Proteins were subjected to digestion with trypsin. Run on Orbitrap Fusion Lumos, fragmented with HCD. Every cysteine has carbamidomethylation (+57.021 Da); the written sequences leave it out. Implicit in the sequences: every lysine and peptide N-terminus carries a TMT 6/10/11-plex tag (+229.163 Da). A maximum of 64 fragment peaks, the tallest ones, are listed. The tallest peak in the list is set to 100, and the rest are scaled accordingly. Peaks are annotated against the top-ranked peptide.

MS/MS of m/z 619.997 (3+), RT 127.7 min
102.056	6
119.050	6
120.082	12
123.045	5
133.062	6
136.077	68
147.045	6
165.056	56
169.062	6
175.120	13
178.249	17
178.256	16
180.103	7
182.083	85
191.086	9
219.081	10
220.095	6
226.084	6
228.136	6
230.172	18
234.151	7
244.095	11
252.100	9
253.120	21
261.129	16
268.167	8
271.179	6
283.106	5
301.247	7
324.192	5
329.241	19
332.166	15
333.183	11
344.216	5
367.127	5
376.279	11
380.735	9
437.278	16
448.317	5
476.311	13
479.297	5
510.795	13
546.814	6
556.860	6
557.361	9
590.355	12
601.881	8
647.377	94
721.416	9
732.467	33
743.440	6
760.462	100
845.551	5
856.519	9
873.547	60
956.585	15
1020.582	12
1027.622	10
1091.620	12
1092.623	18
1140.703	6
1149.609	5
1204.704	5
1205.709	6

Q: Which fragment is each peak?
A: {"y1 +Y": 182.083, "y2 +A": 253.120, "b1 +V": 329.241, "b2 +F": 476.311, "b3 +N": 590.355, "b4 +G": 647.377, "b5 +L": 760.462, "b6 +L": 873.547, "b7 +M(ox)": 1020.582, "b8 +A": 1091.620, "b9 +L": 1204.704, "b5-NH3": 743.440, "b6-NH3": 856.519, "b7-CH4SO": 956.585, "b8-CH4SO": 1027.622, "b9-CH4SO": 1140.703, "a1": 301.247, "a2": 448.317, "a5": 732.467, "a6": 845.551, "M(ox)A-CO internal": 191.086, "M(ox)A internal": 219.081, "NE-H2O internal": 226.084, "LN internal": 228.136, "NE internal": 244.095, "LM(ox) internal": 261.129, "LM(ox)A internal": 332.166, "E immonium": 102.056, "F immonium": 120.082, "Y immonium": 136.077, "whole tag": 230.172, "b9 isotope": 1205.709}

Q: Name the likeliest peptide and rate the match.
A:
* VFNGLLM(ox)ALNEGTAY, probability 0.99